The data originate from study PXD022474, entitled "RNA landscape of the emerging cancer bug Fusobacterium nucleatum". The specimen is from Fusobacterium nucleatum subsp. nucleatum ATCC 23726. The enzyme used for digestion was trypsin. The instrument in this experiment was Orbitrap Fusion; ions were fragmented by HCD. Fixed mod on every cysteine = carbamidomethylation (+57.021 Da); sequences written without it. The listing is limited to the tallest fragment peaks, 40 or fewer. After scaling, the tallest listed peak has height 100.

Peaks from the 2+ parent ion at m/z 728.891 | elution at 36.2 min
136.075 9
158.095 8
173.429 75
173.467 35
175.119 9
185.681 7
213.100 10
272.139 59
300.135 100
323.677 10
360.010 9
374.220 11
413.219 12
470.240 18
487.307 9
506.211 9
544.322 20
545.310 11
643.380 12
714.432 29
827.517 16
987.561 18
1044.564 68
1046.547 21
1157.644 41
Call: [Delta:H(2)C(2)]-SWIGCIAVGIAQR
Assignment confidence: moderate
Measured neutral mass: 1455.767 Da
Labelled peaks:
y1-NH3+: 158.10
y1+: 175.12
a2+: 272.14
b2+: 300.14
y3+: 374.22
b3+: 413.22
b4+: 470.24
y4+: 487.31
y5+: 544.32
y6+: 643.38
y7+: 714.43
y8+: 827.52
y10+: 1044.56
y11+: 1157.64